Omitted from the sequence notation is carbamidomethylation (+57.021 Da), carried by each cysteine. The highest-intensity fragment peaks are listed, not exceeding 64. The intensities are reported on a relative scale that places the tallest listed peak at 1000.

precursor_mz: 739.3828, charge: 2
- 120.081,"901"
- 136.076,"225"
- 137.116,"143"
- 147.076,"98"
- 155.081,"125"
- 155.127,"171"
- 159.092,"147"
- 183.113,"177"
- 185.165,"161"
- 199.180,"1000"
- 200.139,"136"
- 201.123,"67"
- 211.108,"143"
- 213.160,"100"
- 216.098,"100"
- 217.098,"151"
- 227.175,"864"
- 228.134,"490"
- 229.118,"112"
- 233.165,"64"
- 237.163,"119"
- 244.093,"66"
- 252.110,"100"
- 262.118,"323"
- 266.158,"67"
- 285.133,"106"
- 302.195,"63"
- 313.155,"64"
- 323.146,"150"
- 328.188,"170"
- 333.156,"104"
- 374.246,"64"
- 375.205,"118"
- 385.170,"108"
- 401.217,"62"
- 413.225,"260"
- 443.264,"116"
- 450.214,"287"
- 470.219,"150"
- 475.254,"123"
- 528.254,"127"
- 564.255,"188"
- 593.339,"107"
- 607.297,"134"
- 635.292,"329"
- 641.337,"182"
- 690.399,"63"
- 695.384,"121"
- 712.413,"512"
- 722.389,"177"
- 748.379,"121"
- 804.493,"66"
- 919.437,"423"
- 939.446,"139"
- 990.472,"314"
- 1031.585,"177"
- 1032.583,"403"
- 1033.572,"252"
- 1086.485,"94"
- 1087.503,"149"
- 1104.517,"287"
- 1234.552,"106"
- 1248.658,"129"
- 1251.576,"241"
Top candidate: LLFNAGNIANHFF
Conf.: secure, 99%
Lower-ranked matches: nothing close
Modifications: none; Formula: C71H100N18O17; Precursor mass error: -0.2 ppm; Matched intensity: 53%; Backbone bonds with an ion: 9 of 12; Neutral mass: 1476.751 Da
Marked peaks: 199.180 is a2, 120.081 is imm. F, 227.175 is b2, 228.134 is int NI, 919.437 is y8, 635.292 is y5, 262.118 is int FN, 990.472 is y9, 450.214 is y3, 1104.517 is y10, 1251.576 is y11, 564.255 is y4, 323.146 is int ANH, 1087.503 is y10-NH3, 200.139 is int NI-CO, 748.379 is y6, 375.205 is int LFN, 285.133 is int HF, 1234.552 is y11-NH3, 333.156 is int FNA, 252.110 is int NH, 374.246 is b3, 313.155 is y2

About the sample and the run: Sample origin: Homo sapiens. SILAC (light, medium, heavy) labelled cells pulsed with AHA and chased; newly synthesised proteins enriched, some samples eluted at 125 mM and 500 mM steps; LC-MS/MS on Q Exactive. Fragmentation method: HCD.